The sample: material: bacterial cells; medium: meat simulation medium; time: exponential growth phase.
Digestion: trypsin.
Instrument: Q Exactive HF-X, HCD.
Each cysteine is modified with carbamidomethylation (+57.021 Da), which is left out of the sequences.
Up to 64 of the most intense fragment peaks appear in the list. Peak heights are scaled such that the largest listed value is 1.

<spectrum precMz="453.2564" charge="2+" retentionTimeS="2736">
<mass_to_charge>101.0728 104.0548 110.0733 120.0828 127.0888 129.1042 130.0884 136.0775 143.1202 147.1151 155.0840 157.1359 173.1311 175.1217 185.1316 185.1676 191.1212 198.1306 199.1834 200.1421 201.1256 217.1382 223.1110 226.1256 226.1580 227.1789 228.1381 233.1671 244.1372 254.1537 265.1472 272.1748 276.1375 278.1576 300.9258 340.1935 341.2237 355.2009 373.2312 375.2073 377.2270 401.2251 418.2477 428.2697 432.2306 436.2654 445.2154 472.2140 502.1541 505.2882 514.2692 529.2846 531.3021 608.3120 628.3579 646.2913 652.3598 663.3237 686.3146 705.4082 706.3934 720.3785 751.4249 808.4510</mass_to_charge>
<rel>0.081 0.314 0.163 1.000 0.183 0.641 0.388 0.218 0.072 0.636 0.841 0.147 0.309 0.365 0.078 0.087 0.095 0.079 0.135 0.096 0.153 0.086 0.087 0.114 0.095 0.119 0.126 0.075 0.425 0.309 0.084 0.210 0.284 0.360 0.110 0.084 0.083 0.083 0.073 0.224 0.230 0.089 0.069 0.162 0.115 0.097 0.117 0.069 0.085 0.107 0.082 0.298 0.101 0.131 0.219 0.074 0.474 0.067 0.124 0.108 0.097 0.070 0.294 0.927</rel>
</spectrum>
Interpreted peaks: 120.0828: imm. F | 808.4510: y7 | 155.0840: b2 | 129.1042: y1-H2O | 147.1151: y1 | 652.3598: y5 | 130.0884: y1-NH3 | 278.1576: y2 | 104.0548: imm. M | 254.1537: b3 | 529.2846: b5 | 751.4249: y6 | 276.1375: internal-FQ | 377.2270: y3 | 375.2073: internal-VFQ | 628.3579: b6 | 127.0888: a2 | 228.1381: internal-QV | 432.2306: internal-GVFQ | 505.2882: y4 | 200.1421: internal-QV-CO | 226.1580: a3 | 401.2251: b4 | 101.0728: imm. Q | 373.2312: a4
Top hit: PGVFQVMK
Assignment confidence: 99%
Alternatives: none
Calculated monoisotopic mass: 904.4841 Da
Precursor error: +15.7 ppm
Intensity explained: 63%
Backbone bonds with an ion: 7 of 7
Protein: Peptidase U32 (yrrN, A0A1D2L7X8)
Species: Brochothrix thermosphacta